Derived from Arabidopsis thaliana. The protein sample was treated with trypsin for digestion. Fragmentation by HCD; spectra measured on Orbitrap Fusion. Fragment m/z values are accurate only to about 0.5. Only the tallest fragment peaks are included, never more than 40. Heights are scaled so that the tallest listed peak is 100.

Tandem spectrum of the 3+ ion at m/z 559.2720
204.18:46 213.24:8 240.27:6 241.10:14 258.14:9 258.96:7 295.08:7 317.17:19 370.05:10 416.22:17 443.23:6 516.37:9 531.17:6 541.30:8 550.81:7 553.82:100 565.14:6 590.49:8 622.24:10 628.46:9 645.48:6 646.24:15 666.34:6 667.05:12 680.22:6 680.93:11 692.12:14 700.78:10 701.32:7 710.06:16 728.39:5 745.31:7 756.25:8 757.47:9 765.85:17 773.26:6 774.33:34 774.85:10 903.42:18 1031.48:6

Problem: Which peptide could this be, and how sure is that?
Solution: KEEEEKEQDDVLGK
Estimated confidence: 0.99
Other contenders: nothing close

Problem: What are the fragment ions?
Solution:
- 204.18: y2 +GK
- 317.17: y3 +L
- 416.22: y4 +V
- 531.17: y5 +D
- 646.24: y6 +D
- 903.42: y8 +EQ
- 1031.48: y9 +K
- 516.37: y9^2+
- 645.48: y11^2+ +EE
- 710.06: y12^2+ +E
- 774.85: y13^2+ +E
- 258.14: b2 +KE
- 773.26: b6
- 680.22: b11^2+
- 700.78: y12-H2O^2+
- 241.10: b2-NH3
- 370.05: b3-NH3
- 745.31: a6
- 622.24: b10-NH3^2+ or b10-H2O^2+
- 756.25: b6-NH3 or b13-H2O^2+